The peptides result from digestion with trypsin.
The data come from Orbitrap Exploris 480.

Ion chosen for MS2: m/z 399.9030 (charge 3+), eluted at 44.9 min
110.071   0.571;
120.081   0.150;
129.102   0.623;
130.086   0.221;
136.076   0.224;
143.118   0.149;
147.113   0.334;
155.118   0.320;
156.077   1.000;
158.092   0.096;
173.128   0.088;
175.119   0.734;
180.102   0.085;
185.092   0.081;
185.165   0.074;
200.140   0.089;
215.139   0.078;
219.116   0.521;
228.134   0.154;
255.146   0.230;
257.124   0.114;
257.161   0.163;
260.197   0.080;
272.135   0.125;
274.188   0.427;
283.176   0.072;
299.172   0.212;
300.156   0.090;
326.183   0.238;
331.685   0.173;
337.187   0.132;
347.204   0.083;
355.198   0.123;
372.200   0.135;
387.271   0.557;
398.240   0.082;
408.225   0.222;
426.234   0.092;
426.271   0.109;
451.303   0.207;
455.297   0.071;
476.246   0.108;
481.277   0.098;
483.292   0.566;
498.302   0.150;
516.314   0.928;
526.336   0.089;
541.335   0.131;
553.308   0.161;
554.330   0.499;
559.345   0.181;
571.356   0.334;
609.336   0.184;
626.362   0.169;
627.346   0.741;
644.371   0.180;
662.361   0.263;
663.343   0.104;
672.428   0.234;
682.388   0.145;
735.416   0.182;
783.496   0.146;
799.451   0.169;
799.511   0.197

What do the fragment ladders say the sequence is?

The precursor's neutral mass is 1196.687 Da, given m/z 399.9030 and charge 3+.

y series read C-terminus first; origin at water plus a proton (19.018):
y1 175.119: +156.101 = R
y2 274.188: +99.069 = V
y3 387.271: +113.083 = L/I
y4 516.314: +129.043 = E
y5 644.371: +128.057 = Q
From: last y ion; to: whole peptide (MH+); difference: 553.32 = a gap (residues unknown)

Beginning at a proton (1.007), read the b ions from the N-terminus:
b? 426.271: +425.264 = a gap (residues unknown)
b? 483.292: +57.021 = G
b? 554.330: +71.038 = A
b? 682.388: +128.058 = Q

The steps fix (425.264 Da)GAQELVR, where a mass stands for residues that they leave open. L = Leu or Ile.

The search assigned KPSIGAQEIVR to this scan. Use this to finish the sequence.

425.264 = KPSI (calculated 425.264)
Total: 1196.688 Da calculated, 1196.687 Da from the precursor.

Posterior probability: 99%
Ions assigned: 158.09 -> y1-17, 175.12 -> y1, 257.12 -> int GAQ, 257.16 -> y2-17, 274.19 -> y2, 355.20 -> int PSIG, 387.27 -> y3, 426.23 -> int PSIGA, 426.27 -> b4, 455.30 -> a5, 483.29 -> b5, 498.30 -> y4-18, 516.31 -> y4, 526.34 -> a6, 554.33 -> b6, 626.36 -> y5-18, 627.35 -> y5-17, 644.37 -> y5, 682.39 -> b7